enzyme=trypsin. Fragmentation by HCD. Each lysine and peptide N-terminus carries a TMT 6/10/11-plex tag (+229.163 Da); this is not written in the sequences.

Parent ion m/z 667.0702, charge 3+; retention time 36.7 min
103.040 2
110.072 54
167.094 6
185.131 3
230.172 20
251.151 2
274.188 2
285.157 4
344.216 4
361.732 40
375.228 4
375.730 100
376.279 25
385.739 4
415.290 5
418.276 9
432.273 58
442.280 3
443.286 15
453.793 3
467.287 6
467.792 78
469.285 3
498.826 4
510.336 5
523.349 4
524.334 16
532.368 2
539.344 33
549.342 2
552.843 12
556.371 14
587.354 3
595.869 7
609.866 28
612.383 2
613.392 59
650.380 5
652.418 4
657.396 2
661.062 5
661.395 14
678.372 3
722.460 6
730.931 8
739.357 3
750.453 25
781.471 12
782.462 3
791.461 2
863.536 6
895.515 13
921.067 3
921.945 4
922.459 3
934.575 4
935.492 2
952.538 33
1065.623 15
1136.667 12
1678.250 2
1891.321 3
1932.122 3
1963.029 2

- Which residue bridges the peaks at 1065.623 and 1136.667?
  The gap amounts to 71.044; the matching residue is alanine (A) at residue mass 71.037.

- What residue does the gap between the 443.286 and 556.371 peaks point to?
  The spacing comes out at 113.085. That corresponds to leucine or isoleucine (L/I), residue mass 113.084.

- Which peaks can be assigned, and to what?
  376.279 is y1 | 539.344 is y2 | 781.471 is y4 | 895.515 is y5 | 952.538 is y6 | 1065.623 is y7 | 1136.667 is y8 | 344.216 is b1 | 443.286 is b2 | 556.371 is b3 | 613.392 is b4 | 750.453 is b5 | 375.730 is b5++ | 863.536 is b6 | 432.273 is b6++ | 934.575 is b7 | 467.792 is b7++ | 524.334 is b8++ | 552.843 is b9++ | 609.866 is b10++ | 730.931 is b12++ | 650.380 is y3-H2O | 415.290 is a2 | 722.460 is a5 | 661.062 is prec-H2O+++ | 661.395 is prec-NH3+++ | 185.131 is int LA | 251.151 is int HL | 285.157 is int LGN | 110.072 is immonium H | 230.172 is intact tag

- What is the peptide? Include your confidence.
  - NVIGHLALGNLEYK (secure, 99%)

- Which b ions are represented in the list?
  b1, b2, b3, b4, b5, b6, b7, b8, b9, b10 and b12.

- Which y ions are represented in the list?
  y1, y2, y4, y5, y6, y7 and y8.